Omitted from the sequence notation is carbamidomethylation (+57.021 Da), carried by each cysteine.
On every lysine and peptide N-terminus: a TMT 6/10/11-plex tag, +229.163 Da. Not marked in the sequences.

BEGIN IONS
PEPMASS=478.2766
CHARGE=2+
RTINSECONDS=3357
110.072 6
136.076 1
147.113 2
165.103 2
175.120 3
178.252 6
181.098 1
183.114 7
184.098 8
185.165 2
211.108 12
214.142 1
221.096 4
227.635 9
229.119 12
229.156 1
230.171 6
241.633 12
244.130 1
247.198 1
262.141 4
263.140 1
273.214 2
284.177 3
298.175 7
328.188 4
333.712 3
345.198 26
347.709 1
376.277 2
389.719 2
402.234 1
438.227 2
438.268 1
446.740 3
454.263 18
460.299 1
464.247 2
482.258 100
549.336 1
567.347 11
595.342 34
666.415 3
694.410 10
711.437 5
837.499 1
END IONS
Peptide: DIHVAAT
How sure: 50%
Lower-ranked matches: DHIVAAT [10%]
These differ by one swap of neighbours.
Neutral mass: 954.539 Da
Identified fragments, taking the likeliest candidate:
mz,ion
262.14,y3+ +AAT
345.20,b1+ +D
595.34,b3+ +IH
694.41,b4+ +V
347.71,b4++
244.13,y3-H2O+
567.35,a3+
666.42,a4+
110.07,immonium H
230.17,whole tag

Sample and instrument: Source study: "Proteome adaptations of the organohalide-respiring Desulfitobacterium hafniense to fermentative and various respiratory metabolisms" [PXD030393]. The sample was taken from Desulfitobacterium hafniense DCB-2. The sample: strain: DCB-2; material: cells; extract: OFF-Gel peptide fraction; fraction: 04. Proteins were subjected to digestion with trypsin. The peptide ions were fragmented by HCD; the mass spectrometer was Orbitrap Fusion Lumos.